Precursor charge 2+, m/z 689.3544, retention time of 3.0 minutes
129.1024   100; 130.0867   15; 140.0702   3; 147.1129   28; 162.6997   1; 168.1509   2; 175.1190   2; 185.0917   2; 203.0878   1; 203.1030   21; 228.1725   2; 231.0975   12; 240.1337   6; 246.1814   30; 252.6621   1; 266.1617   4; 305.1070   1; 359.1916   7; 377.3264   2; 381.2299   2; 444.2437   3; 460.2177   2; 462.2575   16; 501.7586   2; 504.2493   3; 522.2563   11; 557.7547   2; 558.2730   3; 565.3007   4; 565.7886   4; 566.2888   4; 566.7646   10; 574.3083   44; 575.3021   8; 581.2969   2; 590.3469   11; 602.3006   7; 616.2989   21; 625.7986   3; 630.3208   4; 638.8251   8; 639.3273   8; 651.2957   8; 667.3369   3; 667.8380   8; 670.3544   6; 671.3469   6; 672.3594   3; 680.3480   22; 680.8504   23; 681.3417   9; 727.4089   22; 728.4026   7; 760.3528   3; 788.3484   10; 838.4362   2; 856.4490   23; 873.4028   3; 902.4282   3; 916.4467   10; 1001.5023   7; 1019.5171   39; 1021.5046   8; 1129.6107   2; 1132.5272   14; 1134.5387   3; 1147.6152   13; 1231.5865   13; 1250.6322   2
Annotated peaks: 147.11 (y1 +K), 246.18 (y2 +V), 462.26 (y4 +SE), 590.35 (y5 +K), 727.41 (y6 +H), 856.45 (y7 +E), 1019.52 (y8 +Y), 1147.62 (y9 +K), 574.31 (y9^2), 638.83 (y10^2 +E), 231.10 (b2 +TE), 359.19 (b3 +K), 522.26 (b4 +Y), 651.30 (b5 +E), 788.35 (b6 +H), 916.45 (b7 +K), 1132.53 (b9 +SE), 566.76 (b9^2), 1231.59 (b10 +V), 616.30 (b10^2), 129.10 (y1-H2O), 130.09 (y1-NH3), 228.17 (y2-H2O), 444.24 (y4-H2O), 838.44 (y7-H2O), 1001.50 (y8-H2O), 1129.61 (y9-H2O), 565.30 (y9-H2O^2), 565.79 (y9-NH3^2), 630.32 (y10-NH3^2), 504.25 (b4-H2O), 557.75 (b9-H2O^2), 203.10 (a2), 680.35 (precursor-H2O^2), 680.85 (precursor-NH3^2), 266.16 (internal HK), 566.29 (y9-NH3^2 iso1), 639.33 (y10^2 iso1)
Possible sequences:
1. TEKYEHKSEVK (0.99)
PTMs: none | Chemical formula: C60H96N16O21 | Calculated mass: 1376.6936 Da | Bonds covered: 9 of 10 | Precursor neutral mass: 1376.694 Da | Order not shown by the fragments: S8-E9

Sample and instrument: Taxon: Homo sapiens. The sample: extract: whole proteome; method: triplex SILAC (light/medium/heavy), basic reversed-phase fractionation, Q Exactive; silac mix: light lenalidomide 1 uM, medium lenalidomide 10 uM, heavy DMSO; fraction: 05. The sample was digested using trypsin. Method used for fragmentation: HCD.